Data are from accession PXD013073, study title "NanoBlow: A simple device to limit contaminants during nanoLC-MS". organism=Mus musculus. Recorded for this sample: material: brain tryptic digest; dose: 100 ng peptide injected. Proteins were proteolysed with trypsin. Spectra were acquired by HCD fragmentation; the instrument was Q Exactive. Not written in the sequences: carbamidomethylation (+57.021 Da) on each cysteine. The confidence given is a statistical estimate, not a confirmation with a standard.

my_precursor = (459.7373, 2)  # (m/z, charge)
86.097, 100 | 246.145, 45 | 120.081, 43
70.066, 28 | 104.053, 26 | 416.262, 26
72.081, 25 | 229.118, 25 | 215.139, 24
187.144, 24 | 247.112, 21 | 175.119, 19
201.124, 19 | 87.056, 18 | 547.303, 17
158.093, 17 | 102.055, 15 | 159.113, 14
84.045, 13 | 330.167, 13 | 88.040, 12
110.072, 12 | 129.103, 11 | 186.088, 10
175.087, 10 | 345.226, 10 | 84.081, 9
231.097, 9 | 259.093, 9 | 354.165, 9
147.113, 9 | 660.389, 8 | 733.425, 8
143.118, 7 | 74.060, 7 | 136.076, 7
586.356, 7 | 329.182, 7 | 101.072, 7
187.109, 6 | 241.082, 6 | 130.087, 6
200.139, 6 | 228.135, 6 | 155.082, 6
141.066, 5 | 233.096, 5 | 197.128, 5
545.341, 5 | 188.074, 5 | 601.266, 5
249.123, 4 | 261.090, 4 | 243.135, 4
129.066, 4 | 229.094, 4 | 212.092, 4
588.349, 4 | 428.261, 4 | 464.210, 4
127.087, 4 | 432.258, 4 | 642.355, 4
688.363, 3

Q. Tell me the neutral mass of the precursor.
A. The value is 917.460 Da, the product of (m/z − 1.00728) and 2.

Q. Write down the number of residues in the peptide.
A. Residues: 8.

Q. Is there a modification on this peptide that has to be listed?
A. The answer is no.

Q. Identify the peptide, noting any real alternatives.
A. EELMAAVR (high, 90%)

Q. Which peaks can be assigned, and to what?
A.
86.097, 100 imm. L/I | 246.145, 45 n/a | 120.081, 43 n/a
70.066, 28 n/a | 104.053, 26 imm. M | 416.262, 26 y4
72.081, 25 imm. V | 229.118, 25 n/a | 215.139, 24 n/a
187.144, 24 n/a | 247.112, 21 n/a | 175.119, 19 y1
201.124, 19 n/a | 87.056, 18 n/a | 547.303, 17 y5
158.093, 17 y1-NH3 | 102.055, 15 a1 | 159.113, 14 n/a
84.045, 13 imm. E-H2O | 330.167, 13 n/a | 88.040, 12 n/a
110.072, 12 n/a | 129.103, 11 n/a | 186.088, 10 n/a
175.087, 10 n/a | 345.226, 10 y3 | 84.081, 9 n/a
231.097, 9 a2 | 259.093, 9 b2 | 354.165, 9 b3-H2O
147.113, 9 n/a | 660.389, 8 y6 | 733.425, 8 n/a
143.118, 7 n/a | 74.060, 7 n/a | 136.076, 7 n/a
586.356, 7 n/a | 329.182, 7 n/a | 101.072, 7 n/a
187.109, 6 n/a | 241.082, 6 b2-H2O | 130.087, 6 n/a
200.139, 6 n/a | 228.135, 6 n/a | 155.082, 6 n/a
141.066, 5 n/a | 233.096, 5 n/a | 197.128, 5 n/a
545.341, 5 n/a | 188.074, 5 n/a | 601.266, 5 n/a
249.123, 4 n/a | 261.090, 4 n/a | 243.135, 4 n/a
129.066, 4 n/a | 229.094, 4 n/a | 212.092, 4 n/a
588.349, 4 n/a | 428.261, 4 n/a | 464.210, 4 n/a
127.087, 4 n/a | 432.258, 4 n/a | 642.355, 4 n/a
688.363, 3 n/a

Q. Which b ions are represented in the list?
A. b2.

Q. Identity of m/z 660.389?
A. m/z 660.389: y6, the last 6 residues (LMAAVR), charge 1+.

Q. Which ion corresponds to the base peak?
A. The signal at m/z 86.097 corresponds to imm. L/I, namely the immonium ion of leucine or isoleucine.